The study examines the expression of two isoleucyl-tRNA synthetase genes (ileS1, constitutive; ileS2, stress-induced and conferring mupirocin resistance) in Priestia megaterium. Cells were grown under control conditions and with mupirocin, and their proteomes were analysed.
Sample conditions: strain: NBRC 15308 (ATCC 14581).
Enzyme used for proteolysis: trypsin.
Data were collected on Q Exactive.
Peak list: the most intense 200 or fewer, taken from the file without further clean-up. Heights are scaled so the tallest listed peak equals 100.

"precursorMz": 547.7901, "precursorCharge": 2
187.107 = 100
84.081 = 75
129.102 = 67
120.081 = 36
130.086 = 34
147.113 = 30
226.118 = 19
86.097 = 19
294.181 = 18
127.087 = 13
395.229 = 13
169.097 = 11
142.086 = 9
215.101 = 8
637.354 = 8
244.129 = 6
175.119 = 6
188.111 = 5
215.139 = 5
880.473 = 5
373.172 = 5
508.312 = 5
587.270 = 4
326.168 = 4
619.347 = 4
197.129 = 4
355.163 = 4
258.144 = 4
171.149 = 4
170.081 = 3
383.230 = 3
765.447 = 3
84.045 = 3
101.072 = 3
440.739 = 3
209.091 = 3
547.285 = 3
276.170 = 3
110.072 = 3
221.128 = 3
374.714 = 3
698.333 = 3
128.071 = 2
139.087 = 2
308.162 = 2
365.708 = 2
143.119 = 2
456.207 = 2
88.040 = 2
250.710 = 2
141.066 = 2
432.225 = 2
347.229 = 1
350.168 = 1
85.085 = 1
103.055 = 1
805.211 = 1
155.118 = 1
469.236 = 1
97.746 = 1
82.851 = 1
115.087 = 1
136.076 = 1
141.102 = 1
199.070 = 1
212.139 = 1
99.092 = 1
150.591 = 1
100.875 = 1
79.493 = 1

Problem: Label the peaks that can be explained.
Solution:
147.11 y1
294.18 y2
395.23 y3
508.31 y4
637.35 y5
765.45 y6
383.23 y6^2
880.47 y7
440.74 y7^2
215.10 b2
587.27 b5
129.10 y1-18
130.09 y1-17
276.17 y2-18
619.35 y5-18
374.71 y6-17^2
432.23 y7-17^2
88.04 a1
187.11 a2
197.13 internal IT-18
215.14 internal IT
244.13 internal DK
258.14 internal KE
355.16 internal DKE-18
373.17 internal DKE
84.05 E-18 immonium
84.08 K-17 immonium
86.10 L/I immonium
120.08 F immonium
85.09 K-17 immonium M+1
188.11 a2 M+1

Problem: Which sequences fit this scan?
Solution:
1. DVDKEITFK [high]

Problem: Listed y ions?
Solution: y1, y2, y3, y4, y5, y6 and y7.

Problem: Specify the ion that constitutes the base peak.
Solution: The signal at m/z 187.107 is annotated a2: the first 2 residues (DV), charge 1+, minus CO.

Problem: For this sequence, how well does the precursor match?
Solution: Error in ppm: +0.1 (calculated m/z 547.7900).